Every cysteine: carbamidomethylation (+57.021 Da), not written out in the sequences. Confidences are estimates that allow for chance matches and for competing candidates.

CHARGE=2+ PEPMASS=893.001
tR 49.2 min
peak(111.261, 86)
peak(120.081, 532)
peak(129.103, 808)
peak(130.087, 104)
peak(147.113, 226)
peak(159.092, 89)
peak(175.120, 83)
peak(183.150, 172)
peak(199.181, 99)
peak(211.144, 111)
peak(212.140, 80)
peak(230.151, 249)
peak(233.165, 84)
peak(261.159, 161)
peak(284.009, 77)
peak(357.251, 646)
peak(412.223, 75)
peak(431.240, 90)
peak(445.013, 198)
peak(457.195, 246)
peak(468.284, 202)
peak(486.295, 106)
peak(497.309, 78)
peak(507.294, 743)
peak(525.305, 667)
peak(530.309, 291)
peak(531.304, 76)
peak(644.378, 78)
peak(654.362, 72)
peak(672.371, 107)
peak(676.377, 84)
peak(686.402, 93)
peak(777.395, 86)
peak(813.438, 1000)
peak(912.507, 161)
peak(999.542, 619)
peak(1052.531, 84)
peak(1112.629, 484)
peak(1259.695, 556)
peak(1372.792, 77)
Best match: FHKLFLSVPTEEPLK - 0.99
Molecular formula: C86H133N19O22 | Monoisotopic mass: 1783.9873 Da | Intensity explained: 63% | Bonds covered: 8 of 14 | Residues the ladder does not order: F1-L4, P9-E11, P13-L14
Identified fragments:
imm. F: 120.081
y1-H2O: 129.103
y1-NH3: 130.087
y1: 147.113
int PL-CO: 183.150
int PL: 211.144
int LF-CO: 233.165
int LF: 261.159
y3: 357.251
int PTEE: 457.195
y4-H2O: 468.284
y4: 486.295
y7: 813.438
y8: 912.507
y9: 999.542
y10: 1112.629
y11: 1259.695

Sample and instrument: The sample is from Homo sapiens. Ions fragmented via HCD.